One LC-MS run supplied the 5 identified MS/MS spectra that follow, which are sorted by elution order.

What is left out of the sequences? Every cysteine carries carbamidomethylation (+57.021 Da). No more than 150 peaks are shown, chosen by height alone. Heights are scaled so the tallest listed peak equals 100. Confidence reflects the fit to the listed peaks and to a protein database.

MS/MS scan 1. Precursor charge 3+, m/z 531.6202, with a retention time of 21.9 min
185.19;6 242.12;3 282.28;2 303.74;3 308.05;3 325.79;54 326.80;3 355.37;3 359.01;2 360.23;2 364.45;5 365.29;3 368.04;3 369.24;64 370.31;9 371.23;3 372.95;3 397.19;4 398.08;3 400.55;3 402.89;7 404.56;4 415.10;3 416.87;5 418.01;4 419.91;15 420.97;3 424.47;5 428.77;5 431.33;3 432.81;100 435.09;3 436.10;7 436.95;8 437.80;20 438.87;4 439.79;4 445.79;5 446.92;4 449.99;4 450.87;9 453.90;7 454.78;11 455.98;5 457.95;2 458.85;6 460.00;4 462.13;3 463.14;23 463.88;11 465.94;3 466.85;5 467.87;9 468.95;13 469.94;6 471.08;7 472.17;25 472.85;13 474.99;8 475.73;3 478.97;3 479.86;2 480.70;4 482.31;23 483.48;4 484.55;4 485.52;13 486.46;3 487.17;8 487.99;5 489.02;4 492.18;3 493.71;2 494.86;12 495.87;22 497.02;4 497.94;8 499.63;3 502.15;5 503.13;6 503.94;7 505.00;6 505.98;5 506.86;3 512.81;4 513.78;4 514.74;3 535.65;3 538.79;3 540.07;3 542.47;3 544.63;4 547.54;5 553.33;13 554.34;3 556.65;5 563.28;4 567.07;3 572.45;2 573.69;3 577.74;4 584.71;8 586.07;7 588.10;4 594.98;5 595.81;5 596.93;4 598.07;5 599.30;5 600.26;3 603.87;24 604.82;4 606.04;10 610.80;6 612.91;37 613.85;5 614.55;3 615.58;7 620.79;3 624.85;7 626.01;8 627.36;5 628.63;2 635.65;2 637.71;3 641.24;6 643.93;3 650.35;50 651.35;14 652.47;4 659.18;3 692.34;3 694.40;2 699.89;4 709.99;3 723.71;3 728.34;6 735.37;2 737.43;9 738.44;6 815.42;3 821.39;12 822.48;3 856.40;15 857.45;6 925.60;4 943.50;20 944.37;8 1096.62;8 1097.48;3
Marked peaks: [(369.24, "y3 +PPR"), (482.31, "y4 +L"), (553.33, "y5 +A"), (650.35, "y6 +P"), (325.79, "y6^2+"), (737.43, "y7 +S"), (641.24, "b7"), (728.34, "b8 +S"), (856.40, "b9 +Q"), (943.50, "b10 +S"), (472.17, "b10^2+"), (612.91, "b13^2+ +PAL"), (467.87, "y9-H2O^2+"), (419.91, "b9-H2O^2+"), (463.14, "b10-H2O^2+"), (603.87, "b13-H2O^2+"), (370.31, "y3 iso1"), (483.48, "y4 iso1"), (554.34, "y5 iso1"), (651.35, "y6 iso1"), (738.44, "y7 iso1"), (857.45, "b9 iso1"), (944.37, "b10 iso1")]
Putative peptide: KPESAAGSQSPALPPR
Confidence in the match: firm, 99%
PTMs: none | Source protein: Pro-neuregulin-1, membrane-bound isoform (NRG1, Q02297) | Residues: 23-38

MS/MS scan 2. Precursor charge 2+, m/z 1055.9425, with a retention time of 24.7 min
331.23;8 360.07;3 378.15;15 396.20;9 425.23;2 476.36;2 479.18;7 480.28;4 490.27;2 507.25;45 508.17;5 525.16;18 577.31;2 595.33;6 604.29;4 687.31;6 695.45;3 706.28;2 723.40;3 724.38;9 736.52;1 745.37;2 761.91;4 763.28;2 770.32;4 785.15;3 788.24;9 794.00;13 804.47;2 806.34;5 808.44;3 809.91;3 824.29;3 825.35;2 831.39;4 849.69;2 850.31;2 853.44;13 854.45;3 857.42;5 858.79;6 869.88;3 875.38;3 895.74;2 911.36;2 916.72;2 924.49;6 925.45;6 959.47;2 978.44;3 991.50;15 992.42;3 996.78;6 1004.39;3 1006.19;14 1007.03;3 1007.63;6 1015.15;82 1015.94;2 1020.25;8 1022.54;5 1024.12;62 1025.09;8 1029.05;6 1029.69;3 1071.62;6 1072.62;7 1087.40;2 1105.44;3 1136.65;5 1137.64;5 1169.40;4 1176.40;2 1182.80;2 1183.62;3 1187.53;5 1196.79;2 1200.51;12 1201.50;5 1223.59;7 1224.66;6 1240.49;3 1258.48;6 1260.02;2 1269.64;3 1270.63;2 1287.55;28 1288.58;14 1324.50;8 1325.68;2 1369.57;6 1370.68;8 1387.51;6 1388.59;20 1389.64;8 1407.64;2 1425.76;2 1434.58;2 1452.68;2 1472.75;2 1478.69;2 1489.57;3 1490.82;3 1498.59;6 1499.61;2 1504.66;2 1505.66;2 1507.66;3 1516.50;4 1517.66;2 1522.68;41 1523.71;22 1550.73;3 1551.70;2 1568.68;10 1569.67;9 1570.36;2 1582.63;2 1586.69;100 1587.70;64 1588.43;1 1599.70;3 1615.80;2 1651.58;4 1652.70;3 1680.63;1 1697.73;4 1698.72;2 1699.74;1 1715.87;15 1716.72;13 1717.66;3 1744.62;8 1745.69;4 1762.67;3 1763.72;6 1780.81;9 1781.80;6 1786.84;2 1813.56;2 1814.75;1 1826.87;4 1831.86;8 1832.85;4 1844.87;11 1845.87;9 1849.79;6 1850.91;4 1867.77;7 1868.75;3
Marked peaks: [(331.23, "y3 +SPK"), (595.33, "y5 +TY"), (724.38, "y6 +E"), (853.44, "y7 +E"), (924.49, "y8 +A"), (1200.51, "y10 +EM[+15.9949]"), (1287.55, "y11 +S"), (1388.59, "y12 +T"), (1489.57, "y13 +T"), (745.37, "y13^2+"), (1586.69, "y14 +P"), (794.00, "y14^2+"), (1715.87, "y15 +E"), (1844.87, "y16 +E"), (991.50, "y17^2+ +H"), (396.20, "b3 +EHE"), (525.16, "b4 +E"), (723.40, "b6 +PT"), (824.29, "b7 +T"), (911.36, "b8 +S"), (1187.53, "b10 +EM[+15.9949]"), (1258.48, "b11 +A"), (1387.51, "b12 +E"), (1516.50, "b13 +E"), (1780.81, "b15 +TY"), (1867.77, "b16 +S"), (476.36, "y4-H2O"), (577.31, "y5-H2O"), (1269.64, "y11-H2O"), (1370.68, "y12-H2O"), (1568.68, "y14-H2O"), (1697.73, "y15-H2O"), (1826.87, "y16-H2O"), (378.15, "b3-H2O"), (507.25, "b4-H2O"), (604.29, "b5-H2O"), (806.34, "b7-H2O"), (1169.40, "b10-H2O"), (1240.49, "b11-H2O"), (1369.57, "b12-H2O"), (1498.59, "b13-H2O"), (1599.70, "b14-H2O"), (1762.67, "b15-H2O"), (1849.79, "b16-H2O"), (508.17, "b4-H2O iso1"), (854.45, "y7 iso1"), (1201.50, "y10 iso1"), (1270.63, "y11-H2O iso1"), (1288.58, "y11 iso1"), (1389.64, "y12 iso1"), (1499.61, "b13-H2O iso1"), (1517.66, "b13 iso1"), (1587.70, "y14 iso1"), (1716.72, "y15 iso1"), (1781.80, "b15 iso1"), (1845.87, "y16 iso1"), (1850.91, "b16-H2O iso1"), (1868.75, "b16 iso1")]
Putative peptide: EHEEPTTSEM[+15.9949]AEETYSPK
Confidence in the match: firm, 99%
PTMs: oxidation on M10 | Source protein: Insulin-like growth factor-binding protein 5 (IGFBP5, P24593) | Residues: 118-135

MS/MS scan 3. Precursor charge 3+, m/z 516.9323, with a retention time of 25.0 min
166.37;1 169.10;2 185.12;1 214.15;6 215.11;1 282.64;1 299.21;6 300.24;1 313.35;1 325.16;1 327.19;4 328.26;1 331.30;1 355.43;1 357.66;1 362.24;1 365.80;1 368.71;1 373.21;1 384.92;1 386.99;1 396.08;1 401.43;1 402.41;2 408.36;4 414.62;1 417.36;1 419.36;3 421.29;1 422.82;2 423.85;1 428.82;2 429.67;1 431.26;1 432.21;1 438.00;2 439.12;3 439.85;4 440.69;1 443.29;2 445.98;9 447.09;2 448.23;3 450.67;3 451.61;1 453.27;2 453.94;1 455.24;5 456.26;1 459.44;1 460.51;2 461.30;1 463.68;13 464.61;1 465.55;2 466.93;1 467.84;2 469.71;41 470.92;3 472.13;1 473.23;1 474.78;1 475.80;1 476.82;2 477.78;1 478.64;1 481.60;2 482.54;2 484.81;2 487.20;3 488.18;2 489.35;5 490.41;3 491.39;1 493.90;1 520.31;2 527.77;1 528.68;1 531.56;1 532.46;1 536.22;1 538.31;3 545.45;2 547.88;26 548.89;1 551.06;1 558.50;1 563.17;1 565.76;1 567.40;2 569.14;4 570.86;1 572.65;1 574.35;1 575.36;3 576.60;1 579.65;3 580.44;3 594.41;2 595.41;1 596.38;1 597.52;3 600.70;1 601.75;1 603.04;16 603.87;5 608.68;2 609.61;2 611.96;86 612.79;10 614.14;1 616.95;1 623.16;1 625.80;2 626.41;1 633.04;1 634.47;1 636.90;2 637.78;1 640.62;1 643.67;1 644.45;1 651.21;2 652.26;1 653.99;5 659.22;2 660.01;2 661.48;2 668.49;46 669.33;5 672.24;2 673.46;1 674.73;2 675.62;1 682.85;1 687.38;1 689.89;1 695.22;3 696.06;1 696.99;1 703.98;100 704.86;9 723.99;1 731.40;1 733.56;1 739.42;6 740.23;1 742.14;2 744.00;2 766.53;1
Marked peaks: [(547.88, "y9^2+"), (611.96, "y10^2+ +Q"), (668.49, "y11^2+ +I"), (445.98, "y11^3+"), (703.98, "y12^2+ +A"), (469.71, "y12^3+"), (739.42, "y13^2+ +A"), (214.15, "b3 +AAA"), (327.19, "b4 +I"), (455.24, "b5 +Q"), (603.04, "y10-H2O^2+"), (463.68, "y12-H2O^3+"), (538.31, "b6-H2O"), (456.26, "b5 iso1")]
Putative peptide: AAAIQTM[+15.9949]SLDAERR
Confidence in the match: firm, 99%
PTMs: oxidation on M7 | Source protein: Semaphorin-7A (SEMA7A, O75326) | Residues: 462-475

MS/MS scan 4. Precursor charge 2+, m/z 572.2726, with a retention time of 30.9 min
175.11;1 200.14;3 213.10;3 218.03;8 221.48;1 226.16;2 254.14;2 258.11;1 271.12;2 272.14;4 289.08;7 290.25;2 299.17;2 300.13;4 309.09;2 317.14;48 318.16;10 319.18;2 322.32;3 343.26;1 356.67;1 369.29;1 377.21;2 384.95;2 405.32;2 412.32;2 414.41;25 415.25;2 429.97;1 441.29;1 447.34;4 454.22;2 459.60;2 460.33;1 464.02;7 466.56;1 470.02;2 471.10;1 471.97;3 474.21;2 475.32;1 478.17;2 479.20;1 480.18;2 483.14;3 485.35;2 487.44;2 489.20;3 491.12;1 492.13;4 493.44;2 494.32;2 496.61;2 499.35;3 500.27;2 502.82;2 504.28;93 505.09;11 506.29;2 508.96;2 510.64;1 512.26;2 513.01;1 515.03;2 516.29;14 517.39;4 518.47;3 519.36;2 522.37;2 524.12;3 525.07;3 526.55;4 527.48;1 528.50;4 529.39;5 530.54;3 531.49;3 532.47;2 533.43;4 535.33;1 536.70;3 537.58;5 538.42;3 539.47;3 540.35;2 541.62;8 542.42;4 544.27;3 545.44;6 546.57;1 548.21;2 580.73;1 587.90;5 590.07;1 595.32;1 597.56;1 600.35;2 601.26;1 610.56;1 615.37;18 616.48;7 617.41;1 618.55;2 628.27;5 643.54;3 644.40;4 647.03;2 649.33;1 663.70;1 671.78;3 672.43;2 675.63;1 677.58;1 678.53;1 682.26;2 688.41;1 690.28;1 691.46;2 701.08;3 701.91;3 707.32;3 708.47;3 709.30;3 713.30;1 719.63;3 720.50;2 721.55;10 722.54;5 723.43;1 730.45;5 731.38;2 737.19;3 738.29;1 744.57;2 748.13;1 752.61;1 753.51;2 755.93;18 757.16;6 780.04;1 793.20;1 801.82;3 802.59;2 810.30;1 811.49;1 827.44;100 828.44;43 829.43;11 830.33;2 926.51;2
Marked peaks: [(322.32, "y2 +FR"), (516.29, "y4 +GH"), (615.37, "y5 +V"), (730.45, "y6 +D"), (827.44, "y7 +P"), (414.41, "y7^2+"), (218.03, "b2 +CG"), (317.14, "b3 +V"), (628.27, "b6 +PDV"), (200.14, "b2-H2O"), (289.08, "a3"), (517.39, "y4 iso1"), (616.48, "y5 iso1"), (731.38, "y6 iso1"), (828.44, "y7 iso1")]
Putative peptide: CGVPDVGHFR
Confidence in the match: firm, 99%
PTMs: only the fixed ones | Source protein: Stromelysin-1 (MMP3, P08254) | Residues: 92-101

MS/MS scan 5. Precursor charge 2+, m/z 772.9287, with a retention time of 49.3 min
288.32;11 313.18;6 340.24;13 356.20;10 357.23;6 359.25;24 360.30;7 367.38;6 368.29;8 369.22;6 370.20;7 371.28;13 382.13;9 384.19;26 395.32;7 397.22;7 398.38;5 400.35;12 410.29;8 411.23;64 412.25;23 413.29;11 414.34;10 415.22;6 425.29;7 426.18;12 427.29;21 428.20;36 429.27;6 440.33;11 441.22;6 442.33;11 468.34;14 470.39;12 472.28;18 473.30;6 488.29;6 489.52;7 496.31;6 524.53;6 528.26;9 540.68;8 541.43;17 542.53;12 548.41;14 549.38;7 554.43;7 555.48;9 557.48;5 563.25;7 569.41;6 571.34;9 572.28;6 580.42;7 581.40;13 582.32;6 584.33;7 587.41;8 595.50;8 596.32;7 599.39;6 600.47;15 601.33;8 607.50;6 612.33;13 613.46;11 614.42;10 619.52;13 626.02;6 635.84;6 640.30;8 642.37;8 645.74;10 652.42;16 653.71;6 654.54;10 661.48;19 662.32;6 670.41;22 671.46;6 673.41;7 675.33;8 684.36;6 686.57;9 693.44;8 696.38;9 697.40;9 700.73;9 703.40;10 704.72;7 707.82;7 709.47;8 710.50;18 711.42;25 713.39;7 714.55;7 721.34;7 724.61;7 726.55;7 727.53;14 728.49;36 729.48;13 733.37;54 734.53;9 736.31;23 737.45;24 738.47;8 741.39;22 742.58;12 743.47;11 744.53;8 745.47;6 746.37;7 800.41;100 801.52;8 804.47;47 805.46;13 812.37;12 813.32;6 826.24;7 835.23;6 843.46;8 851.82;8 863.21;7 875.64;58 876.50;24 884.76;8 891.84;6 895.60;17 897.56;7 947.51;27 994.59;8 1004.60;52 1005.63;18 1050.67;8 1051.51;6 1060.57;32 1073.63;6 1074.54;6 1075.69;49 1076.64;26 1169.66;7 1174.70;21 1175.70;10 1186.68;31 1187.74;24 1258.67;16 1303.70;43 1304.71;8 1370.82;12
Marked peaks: [(288.32, "y2 +LR"), (359.25, "y3 +A"), (472.28, "y4 +L"), (619.52, "y5 +F"), (733.37, "y6 +N"), (804.47, "y7 +A"), (875.64, "y8 +A"), (1004.60, "y9 +E"), (1075.69, "y10 +A"), (1174.70, "y11 +V"), (1303.70, "y12 +E"), (371.28, "b3 +IQE"), (470.39, "b4 +V"), (541.43, "b5 +A"), (670.41, "b6 +E"), (741.39, "b7 +A"), (812.37, "b8 +A"), (1073.63, "b10 +NF"), (1186.68, "b11 +L"), (1370.82, "b13 +AL"), (1169.66, "b11-NH3"), (442.33, "a4"), (642.37, "a6"), (713.39, "a7"), (652.42, "b6-H2O or y12^2+"), (360.30, "y3 iso1"), (473.30, "y4 iso1"), (671.46, "b6 iso1"), (734.53, "y6 iso1"), (742.58, "b7 iso1"), (805.46, "y7 iso1"), (813.32, "b8 iso1"), (876.50, "y8 iso1"), (1005.63, "y9 iso1"), (1076.64, "y10 iso1"), (1175.70, "y11 iso1"), (1187.74, "b11 iso1"), (1304.71, "y12 iso1")]
Putative peptide: IQEVAEAANFLALR
Confidence in the match: firm, 99%
PTMs: none | Source protein: A disintegrin and metalloproteinase with thrombospondin motifs 7 (ADAMTS7, Q9UKP4) | Residues: 727-740

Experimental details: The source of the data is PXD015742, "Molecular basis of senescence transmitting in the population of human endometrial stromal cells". The sample was sourced from Homo sapiens. The sample: strain: endometrial stromal cells from menstrual blood; material: conditioned medium (secretome); treatment: sublethal H2O2 oxidative stress (senescent); time: 7 days after oxidative stress; medium: serum-free DMEM/F12, 16 h conditioning. Enzyme used for proteolysis: trypsin. Instrument for these spectra: LTQ Orbitrap Velos. Fragment masses are of low resolution, good to about 0.5 m/z.